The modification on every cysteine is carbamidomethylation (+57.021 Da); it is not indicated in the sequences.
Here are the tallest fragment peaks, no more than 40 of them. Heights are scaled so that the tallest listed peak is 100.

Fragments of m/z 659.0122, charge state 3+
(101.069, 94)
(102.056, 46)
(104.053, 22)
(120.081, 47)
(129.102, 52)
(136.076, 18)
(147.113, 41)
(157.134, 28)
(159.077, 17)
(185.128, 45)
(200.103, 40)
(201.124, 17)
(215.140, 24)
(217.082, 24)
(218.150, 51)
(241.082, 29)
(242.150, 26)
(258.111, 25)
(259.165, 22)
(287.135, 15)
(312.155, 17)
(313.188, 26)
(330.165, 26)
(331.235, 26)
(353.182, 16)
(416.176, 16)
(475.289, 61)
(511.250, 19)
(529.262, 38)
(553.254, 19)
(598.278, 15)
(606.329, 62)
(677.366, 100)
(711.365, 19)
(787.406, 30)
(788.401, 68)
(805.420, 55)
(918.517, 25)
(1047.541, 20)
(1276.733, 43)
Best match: LAQSELSAQELQAMGSIAK, probability 99%
Mods: none | Calculated monoisotopic mass: 1974.0092 Da | Precursor error: +2.8 ppm | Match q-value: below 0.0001 | Neutral mass: 1974.015 Da
Marked peaks: 147.11 = y1 | 218.15 = y2 | 331.24 = y3 | 475.29 = y5 | 606.33 = y6 | 677.37 = y7 | 805.42 = y8 | 918.52 = y9 | 1047.54 = y10 | 788.40 = y15^2 | 185.13 = b2 | 313.19 = b3 | 529.26 = b5 | 129.10 = y1-18 | 201.12 = y2-17 | 787.41 = y8-18 | 511.25 = b5-18 | 711.37 = b7-18 | 157.13 = a2 | 159.08 = internal SA | 200.10 = internal AQ | 217.08 = internal SE | 242.15 = internal LQ | 258.11 = internal QE | 287.14 = internal AQS | 312.16 = internal SEL-18 | 330.17 = internal SEL | 416.18 = internal AQSE | 101.07 = imm(Q) | 102.06 = imm(E) | 104.05 = imm(M)

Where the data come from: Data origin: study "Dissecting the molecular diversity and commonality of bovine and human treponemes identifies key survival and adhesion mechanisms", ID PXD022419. Recorded for this sample: material: cell pellet. Digestion: trypsin. Which instrument? Q Exactive.